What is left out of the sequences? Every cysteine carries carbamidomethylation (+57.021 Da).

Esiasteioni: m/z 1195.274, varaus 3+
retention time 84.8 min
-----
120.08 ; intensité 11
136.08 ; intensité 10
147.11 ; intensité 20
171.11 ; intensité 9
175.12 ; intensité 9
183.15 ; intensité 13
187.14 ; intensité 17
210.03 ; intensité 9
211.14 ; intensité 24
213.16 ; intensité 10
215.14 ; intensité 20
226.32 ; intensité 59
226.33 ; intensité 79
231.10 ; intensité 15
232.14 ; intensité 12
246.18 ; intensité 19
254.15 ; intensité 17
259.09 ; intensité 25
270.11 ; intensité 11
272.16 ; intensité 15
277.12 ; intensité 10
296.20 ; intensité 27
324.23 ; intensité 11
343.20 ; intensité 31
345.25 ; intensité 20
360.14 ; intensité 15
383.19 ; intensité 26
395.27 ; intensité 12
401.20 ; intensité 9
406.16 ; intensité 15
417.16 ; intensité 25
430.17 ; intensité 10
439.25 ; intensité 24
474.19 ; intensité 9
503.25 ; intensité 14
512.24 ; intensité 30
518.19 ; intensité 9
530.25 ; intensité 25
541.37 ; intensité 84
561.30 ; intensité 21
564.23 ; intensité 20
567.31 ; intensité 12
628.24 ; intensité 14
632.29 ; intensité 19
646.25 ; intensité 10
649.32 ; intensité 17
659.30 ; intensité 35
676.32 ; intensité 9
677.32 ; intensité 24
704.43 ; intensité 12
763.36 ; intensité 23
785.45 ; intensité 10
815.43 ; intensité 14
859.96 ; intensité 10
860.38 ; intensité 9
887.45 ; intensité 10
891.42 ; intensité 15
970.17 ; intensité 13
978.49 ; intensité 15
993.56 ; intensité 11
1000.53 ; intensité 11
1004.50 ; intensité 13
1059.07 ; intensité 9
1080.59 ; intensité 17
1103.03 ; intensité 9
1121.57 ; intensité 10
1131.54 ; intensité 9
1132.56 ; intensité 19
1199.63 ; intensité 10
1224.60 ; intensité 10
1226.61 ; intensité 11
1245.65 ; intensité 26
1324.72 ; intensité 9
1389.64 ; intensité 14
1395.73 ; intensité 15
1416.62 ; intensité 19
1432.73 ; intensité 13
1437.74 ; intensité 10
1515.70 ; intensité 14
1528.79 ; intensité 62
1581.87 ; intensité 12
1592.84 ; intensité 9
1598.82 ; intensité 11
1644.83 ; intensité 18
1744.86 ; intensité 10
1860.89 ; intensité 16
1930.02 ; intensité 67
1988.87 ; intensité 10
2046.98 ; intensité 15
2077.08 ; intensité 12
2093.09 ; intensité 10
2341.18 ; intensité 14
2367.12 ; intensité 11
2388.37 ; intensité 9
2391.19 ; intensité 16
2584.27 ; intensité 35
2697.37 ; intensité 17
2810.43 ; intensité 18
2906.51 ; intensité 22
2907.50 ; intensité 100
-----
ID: LGTEEFPLIDQTFYPNHKEMLSSTTYPVVVK
Probability: 99%
PTMs: none
Calculated monoisotopic mass: 3582.7956 Da
Bonds covered: 21 of 30
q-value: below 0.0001
Source protein: Synapsin-1 (Syn1, P09951)
Position in protein: 239-269
Measured neutral mass: 3582.800 Da
Stretches of unproven order: L1-G2, D10-Q11, T12-F13, P15-N16, K18-E19, M20-L21, S23-T25, P27-V28
Assigned peaks: 120.08 Imm-F, 136.08 Imm-Y, 147.11 y1, 171.11 b2, 246.18 y2, 254.15 b3-H2O, 272.16 b3, 296.20 PVV internal, 324.23 PLI internal, 345.25 y3, 360.14 TEE internal, 383.19 b4-H2O, 395.27 PVVV internal, 401.20 b4, 406.16 EEF internal, 417.16 GTEE internal, 439.25 PLID internal, 512.24 b5-H2O, 530.25 b5, 541.37 y5, 567.31 PLIDQ internal, 649.32 a6, 659.30 b6-H2O, 677.32 b6, 704.43 y6, 859.96 y15++, 887.45 b8, 993.56 y9, 1000.53 b9, 1080.59 y10, 1226.61 b11-NH3, 1324.72 y12, 1581.87 y14, 1930.02 y17, 2093.09 y18, 2341.18 y20, 2584.27 y22, 2697.37 y23, 2810.43 y24, 2907.50 y25
Likely interfering peptide: TLQWDTDPSVLQLQSDSELGR [z=2] - 175.12 y1, 215.14 b2, 232.14 y2, 343.20 b3, 561.30 y5, 676.32 y6, 763.36 y7, 860.38 b7, 891.42 y8, 1004.50 y9, 1132.56 y10, 1245.65 y11, 1528.79 y14

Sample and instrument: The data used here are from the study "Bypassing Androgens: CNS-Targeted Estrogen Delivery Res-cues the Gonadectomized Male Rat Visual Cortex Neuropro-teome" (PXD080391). Species: Rattus norvegicus. Sample details: strain: Brown Norway; material: visual cortex. Proteins were proteolysed with trypsin. Measured on Orbitrap Exploris 480.